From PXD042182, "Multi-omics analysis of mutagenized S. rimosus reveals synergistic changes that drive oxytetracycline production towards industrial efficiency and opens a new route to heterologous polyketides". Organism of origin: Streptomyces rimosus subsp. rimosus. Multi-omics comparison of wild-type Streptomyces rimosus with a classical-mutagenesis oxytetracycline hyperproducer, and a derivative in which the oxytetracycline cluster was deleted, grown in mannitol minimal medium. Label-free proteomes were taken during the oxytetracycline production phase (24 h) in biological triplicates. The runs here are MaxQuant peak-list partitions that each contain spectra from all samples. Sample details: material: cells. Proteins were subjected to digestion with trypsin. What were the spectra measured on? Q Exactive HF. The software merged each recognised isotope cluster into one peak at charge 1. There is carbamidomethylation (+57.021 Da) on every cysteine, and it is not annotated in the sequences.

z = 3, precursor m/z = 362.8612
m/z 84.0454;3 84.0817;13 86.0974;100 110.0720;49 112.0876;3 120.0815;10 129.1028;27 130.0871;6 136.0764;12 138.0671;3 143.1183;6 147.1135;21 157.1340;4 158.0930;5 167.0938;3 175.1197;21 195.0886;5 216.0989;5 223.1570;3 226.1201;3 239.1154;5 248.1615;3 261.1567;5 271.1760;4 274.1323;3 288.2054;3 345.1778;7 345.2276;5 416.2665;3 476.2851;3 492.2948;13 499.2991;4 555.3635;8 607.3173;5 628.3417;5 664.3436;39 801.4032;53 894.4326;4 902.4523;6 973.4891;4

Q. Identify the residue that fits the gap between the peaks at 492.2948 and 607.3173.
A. The separation is 115.0225, consistent with aspartate (D) at residue mass 115.0269.

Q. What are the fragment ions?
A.
y1 +R 175.1197
y2 +L 288.2054
y4 +GF 492.2948
y5 +D 607.3173
y6 +G 664.3436
y7 +H 801.4032
y8 +T 902.4523
y9 +A 973.4891
y1-NH3 158.0930
y2-NH3 271.1760
a2 157.1340
int. HG-CO 167.0938
int. HG 195.0886
int. TH 239.1154
Imm-L/I 86.0974
Imm-H 110.0720
Imm-R-NH3 112.0876
Imm-F 120.0815

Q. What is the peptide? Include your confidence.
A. {"IATHGDGFLR": "99%"}